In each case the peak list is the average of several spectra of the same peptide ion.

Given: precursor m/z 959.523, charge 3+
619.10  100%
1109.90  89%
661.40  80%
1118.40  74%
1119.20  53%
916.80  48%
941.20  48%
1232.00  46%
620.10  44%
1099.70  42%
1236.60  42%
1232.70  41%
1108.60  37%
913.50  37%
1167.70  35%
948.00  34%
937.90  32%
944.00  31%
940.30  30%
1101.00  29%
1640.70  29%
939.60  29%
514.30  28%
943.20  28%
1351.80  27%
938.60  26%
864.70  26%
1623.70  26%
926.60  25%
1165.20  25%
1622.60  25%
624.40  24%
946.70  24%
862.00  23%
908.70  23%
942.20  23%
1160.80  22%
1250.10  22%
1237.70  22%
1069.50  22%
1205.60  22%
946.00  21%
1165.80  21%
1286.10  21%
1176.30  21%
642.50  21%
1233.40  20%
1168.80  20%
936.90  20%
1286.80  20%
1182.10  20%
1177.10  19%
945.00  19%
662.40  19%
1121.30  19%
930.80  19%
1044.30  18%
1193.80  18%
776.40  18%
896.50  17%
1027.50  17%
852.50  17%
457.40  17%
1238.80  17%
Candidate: EGVKEVPIFLVSNLDPLLHDFPELR (prob. 0.99)
Mods: none
Chemical formula: C134H210N32O38
Theoretical neutral mass: 2875.5484 Da
From protein: Immunity-related GTPase family M protein (Irgm, Q6AYC2)
Protein positions: 223-247
Protein's organism: Rattus norvegicus
Order not shown by the fragments: G2-V3, L10-D15, P16-L18, P22-R25
Annotation: y7^2 at 457.40; y4 at 514.30; y10^2 at 619.10; b6-H2O at 624.40; b6 at 642.50; y5 at 661.40; y5 iso1 at 662.40; y6 at 776.40; b8 at 852.50; y22^3 at 864.70; y7-NH3 at 896.50; y7 at 913.50; y24^3 at 916.80; y16^2 at 939.60; y18^2 at 1069.50; b20-H2O^2 at 1099.70; b20^2 at 1108.60; y19^2 at 1118.40; y20^2 at 1167.70; b21^2 at 1182.10; b11-H2O at 1193.80; y21^2 at 1232.00; y10 at 1236.60; y10 iso1 at 1237.70; y11 or b24^2 at 1351.80

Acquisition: This one is from Rattus norvegicus. Tandem mass spectra were obtained by CID. Expect fragment mass errors of up to 0.5 m/z.